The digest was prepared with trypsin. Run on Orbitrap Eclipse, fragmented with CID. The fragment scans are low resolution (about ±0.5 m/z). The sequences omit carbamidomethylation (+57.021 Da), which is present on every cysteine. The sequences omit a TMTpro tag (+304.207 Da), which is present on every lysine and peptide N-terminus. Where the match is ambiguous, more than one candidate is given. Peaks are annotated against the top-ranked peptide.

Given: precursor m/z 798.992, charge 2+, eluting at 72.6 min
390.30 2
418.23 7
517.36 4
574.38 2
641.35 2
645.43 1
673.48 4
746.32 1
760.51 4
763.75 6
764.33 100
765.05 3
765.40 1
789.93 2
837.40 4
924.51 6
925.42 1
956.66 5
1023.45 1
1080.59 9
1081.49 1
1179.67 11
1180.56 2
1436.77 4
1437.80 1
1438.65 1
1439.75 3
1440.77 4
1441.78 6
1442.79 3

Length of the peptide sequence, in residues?
Peptide length = 13 residues.

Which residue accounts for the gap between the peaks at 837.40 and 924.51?
Subtraction gives 87.11, which matches the residue mass of serine (S) (87.03).

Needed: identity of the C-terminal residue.
R = arginine.

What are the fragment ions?
y6 (641.35) | y8 +PV (837.40) | y9 +S (924.51) | y11 +GV (1080.59) | y12 +V (1179.67) | b1 +L (418.23) | b2 +V (517.36) | b3 +G (574.38) | b4 +V (673.48) | b5 +S (760.51) | b7 +PV (956.66) | a1 (390.30) | y9 M+1 (925.42) | y11 M+1 (1081.49) | y12 M+1 (1180.56)

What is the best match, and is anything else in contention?
#1 LVGVSPVPAQGLR 0.99

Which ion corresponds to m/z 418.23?
m/z 418.23 is labelled b1, which refers to the first residue (L), charge 1+.

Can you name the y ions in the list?
y6, y8, y9, y11 and y12.

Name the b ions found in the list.
b1, b2, b3, b4, b5 and b7.